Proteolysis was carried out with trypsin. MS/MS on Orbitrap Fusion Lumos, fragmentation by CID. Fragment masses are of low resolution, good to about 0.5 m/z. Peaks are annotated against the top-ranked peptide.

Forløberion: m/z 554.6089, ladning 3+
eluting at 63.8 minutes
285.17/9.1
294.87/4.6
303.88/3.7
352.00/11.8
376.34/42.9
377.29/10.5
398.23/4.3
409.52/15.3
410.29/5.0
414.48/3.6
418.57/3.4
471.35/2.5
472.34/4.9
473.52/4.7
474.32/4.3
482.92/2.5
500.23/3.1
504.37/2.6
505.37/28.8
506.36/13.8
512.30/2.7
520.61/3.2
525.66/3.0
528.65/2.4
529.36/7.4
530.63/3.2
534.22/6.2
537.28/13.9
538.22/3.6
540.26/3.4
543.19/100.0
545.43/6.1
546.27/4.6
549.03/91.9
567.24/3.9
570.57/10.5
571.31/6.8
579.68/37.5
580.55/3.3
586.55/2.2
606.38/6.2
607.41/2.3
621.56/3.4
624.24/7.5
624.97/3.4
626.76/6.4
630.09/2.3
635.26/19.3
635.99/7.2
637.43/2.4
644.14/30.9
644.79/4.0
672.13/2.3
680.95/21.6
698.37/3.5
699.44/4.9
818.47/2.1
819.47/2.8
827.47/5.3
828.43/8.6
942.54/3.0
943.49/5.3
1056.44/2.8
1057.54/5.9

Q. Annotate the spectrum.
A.
285.17 b2
376.34 y1
377.29 y1+i
398.23 b3
409.52 y5-18^2
482.92 y6^2
505.37 y2
512.30 b4
549.03 prec-18^3
570.57 b9-18^2
579.68 b9^2
606.38 y3
607.41 y3+i
635.26 b10-17^2 or b10-18^2
644.14 b10^2
698.37 b5
827.47 b6
942.54 b7
1056.44 b8

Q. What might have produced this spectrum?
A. FHINWEDNTEK[+229.1629] (firm)